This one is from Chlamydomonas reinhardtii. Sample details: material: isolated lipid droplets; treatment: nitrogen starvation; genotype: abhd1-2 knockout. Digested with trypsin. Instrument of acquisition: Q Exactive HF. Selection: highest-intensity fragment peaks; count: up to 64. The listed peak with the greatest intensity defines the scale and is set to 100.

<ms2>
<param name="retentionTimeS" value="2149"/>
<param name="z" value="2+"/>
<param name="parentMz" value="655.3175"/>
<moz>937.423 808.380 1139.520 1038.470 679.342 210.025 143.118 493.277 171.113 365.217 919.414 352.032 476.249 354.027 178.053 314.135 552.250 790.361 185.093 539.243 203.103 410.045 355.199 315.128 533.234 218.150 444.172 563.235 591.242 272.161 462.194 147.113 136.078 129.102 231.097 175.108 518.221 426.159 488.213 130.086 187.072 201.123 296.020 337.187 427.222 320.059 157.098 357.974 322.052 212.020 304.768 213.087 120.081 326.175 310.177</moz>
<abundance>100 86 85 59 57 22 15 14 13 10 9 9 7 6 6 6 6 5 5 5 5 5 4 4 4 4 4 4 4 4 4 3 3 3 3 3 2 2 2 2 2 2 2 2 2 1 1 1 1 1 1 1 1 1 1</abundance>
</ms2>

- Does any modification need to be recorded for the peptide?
  Negative.

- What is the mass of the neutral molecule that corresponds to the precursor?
  1308.620 Da, i.e. (m/z − 1.00728) × 2.

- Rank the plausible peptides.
  AVTTEEGEQFAK
Est. probability: 99%

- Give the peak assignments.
  937.423 [y8], 808.380 [y7], 1139.520 [y10], 1038.470 [y9], 679.342 [y6], 143.118 [a2], 493.277 [y4], 171.113 [b2], 365.217 [y3], 919.414 [y8-H2O], 476.249 [y4-NH3], 790.361 [y7-H2O], 185.093 [int TT-H2O], 203.103 [int TT], 355.199 [b4-H2O], 315.128 [int GEQ], 218.150 [y2], 444.172 [int EGEQ], 272.161 [b3], 147.113 [y1], 129.102 [y1-H2O], 231.097 [int TE], 175.108 [int TT-CO], 130.086 [y1-NH3], 187.072 [int EG], 201.123 [y2-NH3], 213.087 [int TE-H2O], 120.081 [immonium F]

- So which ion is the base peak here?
  The ion observed at m/z 937.423 is y8. It represents the last 8 residues (EEGEQFAK), charge 1+.

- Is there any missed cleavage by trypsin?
  Count: 0.